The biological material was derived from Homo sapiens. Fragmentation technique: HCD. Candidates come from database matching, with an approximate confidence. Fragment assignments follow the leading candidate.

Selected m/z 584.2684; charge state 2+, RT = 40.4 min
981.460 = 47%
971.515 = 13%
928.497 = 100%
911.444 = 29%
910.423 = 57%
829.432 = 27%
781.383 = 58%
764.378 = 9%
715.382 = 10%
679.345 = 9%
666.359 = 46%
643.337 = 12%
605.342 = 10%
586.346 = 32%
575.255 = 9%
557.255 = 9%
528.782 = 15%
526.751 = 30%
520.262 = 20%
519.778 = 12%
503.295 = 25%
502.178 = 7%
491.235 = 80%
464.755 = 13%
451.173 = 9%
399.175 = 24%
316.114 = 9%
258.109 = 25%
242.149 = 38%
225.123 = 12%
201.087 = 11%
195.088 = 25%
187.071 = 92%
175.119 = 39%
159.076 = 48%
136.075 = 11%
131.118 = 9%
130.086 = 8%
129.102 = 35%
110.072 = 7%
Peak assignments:
* 136.075 = Imm-Y
* 159.076 = a2
* 175.119 = y1
* 187.071 = b2
* 201.087 = int(AE)
* 258.109 = b3
* 316.114 = int(AED)
* 491.235 = y8^2+
* 502.178 = b5
* 503.295 = y4
* 526.751 = y9^2+
* 666.359 = y5
* 781.383 = y6
* 910.423 = y7
* 981.460 = y8
Suggested sequence: DAAEDYAKER (high, 99%)
Calculated monoisotopic mass: 1166.5204 Da | Error: +1.6 ppm | Bonds covered: 7 of 9 | Organism: Homo sapiens | Observed mass: 1166.522 Da